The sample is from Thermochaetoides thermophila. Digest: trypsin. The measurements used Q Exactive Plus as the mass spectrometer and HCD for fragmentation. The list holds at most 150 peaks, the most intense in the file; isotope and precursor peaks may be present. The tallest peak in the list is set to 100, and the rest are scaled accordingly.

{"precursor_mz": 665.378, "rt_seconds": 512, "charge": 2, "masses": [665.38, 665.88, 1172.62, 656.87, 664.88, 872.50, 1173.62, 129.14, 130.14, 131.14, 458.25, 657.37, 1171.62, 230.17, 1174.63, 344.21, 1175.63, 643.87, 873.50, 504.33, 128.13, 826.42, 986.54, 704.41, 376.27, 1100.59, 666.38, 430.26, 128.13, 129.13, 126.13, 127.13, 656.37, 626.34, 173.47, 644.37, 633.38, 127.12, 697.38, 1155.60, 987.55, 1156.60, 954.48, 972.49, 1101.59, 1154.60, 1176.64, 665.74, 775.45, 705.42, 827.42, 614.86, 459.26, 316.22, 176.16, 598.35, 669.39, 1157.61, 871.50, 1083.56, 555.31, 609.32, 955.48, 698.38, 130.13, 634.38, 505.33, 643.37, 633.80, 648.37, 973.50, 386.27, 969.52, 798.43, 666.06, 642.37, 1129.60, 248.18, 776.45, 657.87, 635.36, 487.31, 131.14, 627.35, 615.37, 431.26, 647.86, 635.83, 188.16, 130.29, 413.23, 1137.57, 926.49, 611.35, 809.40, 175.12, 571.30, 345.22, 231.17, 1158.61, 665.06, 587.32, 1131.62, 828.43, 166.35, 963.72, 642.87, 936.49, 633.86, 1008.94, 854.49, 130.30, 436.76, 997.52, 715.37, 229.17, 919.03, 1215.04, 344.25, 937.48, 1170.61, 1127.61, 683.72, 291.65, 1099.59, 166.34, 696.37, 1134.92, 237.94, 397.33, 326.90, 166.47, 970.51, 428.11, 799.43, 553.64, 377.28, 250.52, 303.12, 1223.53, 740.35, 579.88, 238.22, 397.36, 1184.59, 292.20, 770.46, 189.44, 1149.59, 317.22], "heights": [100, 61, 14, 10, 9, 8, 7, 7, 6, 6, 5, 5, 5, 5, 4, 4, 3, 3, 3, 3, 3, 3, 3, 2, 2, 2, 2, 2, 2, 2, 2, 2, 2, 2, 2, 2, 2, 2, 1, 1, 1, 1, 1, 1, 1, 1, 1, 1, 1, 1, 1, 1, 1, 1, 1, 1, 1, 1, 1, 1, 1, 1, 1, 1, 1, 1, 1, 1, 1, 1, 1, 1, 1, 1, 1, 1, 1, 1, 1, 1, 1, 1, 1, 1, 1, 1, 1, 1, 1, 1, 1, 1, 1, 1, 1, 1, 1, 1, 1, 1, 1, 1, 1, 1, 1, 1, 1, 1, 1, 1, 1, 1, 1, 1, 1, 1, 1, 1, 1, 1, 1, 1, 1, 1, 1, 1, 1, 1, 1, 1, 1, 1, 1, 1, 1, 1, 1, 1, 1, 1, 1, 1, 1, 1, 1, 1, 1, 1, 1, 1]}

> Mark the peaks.
376.27 y1 +K(tmt), 504.33 y2 +Q, 633.38 y3 +E, 704.41 y4 +A, 775.45 y5 +A, 872.50 y6 +P, 436.76 y6^2, 986.54 y7 +N, 344.21 b1 +(tmt)-N, 458.25 b2 +N, 555.31 b3 +P, 626.34 b4 +A, 697.38 b5 +A, 826.42 b6 +E, 954.48 b7 +Q, 487.31 y2-NH3, 615.37 y3-H2O, 854.49 y6-H2O, 969.52 y7-NH3, 609.32 b4-NH3, 809.40 b6-NH3, 316.22 a1, 430.26 a2, 598.35 a4, 669.39 a5, 798.43 a6, 926.49 a7, 656.37 prec-H2O^2, 656.87 prec-NH3^2, 665.38 prec^2, 230.17 whole tag, 126.13 reporter, 127.12 reporter, 127.13 reporter, 128.13 reporter, 128.13 reporter, 129.13 reporter, 129.14 reporter, 130.13 reporter, 130.14 reporter, 131.14 reporter, 131.14 reporter, 231.17 whole tag isotope, 317.22 a1 isotope, 345.22 b1 isotope, 377.28 y1 isotope, 431.26 a2 isotope, 459.26 b2 isotope, 505.33 y2 isotope, 627.35 b4 isotope, 634.38 y3 isotope, 657.37 prec-NH3^2 isotope, 665.88 prec^2 isotope, 666.38 prec^2 2nd isotope, 698.38 b5 isotope, 705.42 y4 isotope, 776.45 y5 isotope, 799.43 a6 isotope, 827.42 b6 isotope, 828.43 b6 2nd isotope, 873.50 y6 isotope, 955.48 b7 isotope, 987.55 y7 isotope

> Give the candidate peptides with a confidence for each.
(tmt)-NNPAAEQK(tmt) [secure]

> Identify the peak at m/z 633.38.
m/z 633.38 is y3: the last 3 residues (EQK), charge 1+.

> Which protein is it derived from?
Mitochondrial protein import protein mas5-like protein (CTHT_0067190, G0SGQ5, Chaetomium thermophilum), residues 40 to 47.